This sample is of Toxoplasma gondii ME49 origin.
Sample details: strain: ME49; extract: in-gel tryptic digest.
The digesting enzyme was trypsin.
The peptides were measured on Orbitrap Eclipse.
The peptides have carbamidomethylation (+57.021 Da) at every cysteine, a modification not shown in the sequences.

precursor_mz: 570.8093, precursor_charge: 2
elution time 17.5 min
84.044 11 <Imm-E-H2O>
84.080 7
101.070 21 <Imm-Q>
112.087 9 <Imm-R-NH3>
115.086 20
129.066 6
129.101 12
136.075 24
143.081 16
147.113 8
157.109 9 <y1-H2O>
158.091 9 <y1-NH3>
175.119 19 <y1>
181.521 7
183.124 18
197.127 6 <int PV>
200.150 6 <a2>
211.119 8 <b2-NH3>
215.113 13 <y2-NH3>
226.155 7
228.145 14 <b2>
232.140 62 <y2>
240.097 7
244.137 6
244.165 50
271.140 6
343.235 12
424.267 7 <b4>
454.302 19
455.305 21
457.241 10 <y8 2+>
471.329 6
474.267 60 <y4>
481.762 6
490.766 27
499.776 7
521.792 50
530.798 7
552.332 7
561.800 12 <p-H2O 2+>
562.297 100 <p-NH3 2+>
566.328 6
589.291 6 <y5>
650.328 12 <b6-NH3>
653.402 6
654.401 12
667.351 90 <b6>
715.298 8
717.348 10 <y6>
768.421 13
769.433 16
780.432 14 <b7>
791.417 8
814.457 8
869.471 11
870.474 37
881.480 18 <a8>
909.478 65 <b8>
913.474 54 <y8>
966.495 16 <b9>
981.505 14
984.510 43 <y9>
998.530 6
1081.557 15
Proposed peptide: RAPVQDLEGR
Probability: 99%
Also possible: n/a
Mass error: -0.6 ppm | Intensity explained: 58% | Bonds covered: 8 of 9 | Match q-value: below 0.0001 | From protein: Homeodomain-like domain protein (TGME49_233160, A0A125YTX0) | Neutral mass: 1139.604 Da | Residues the ladder does not order: P3-V4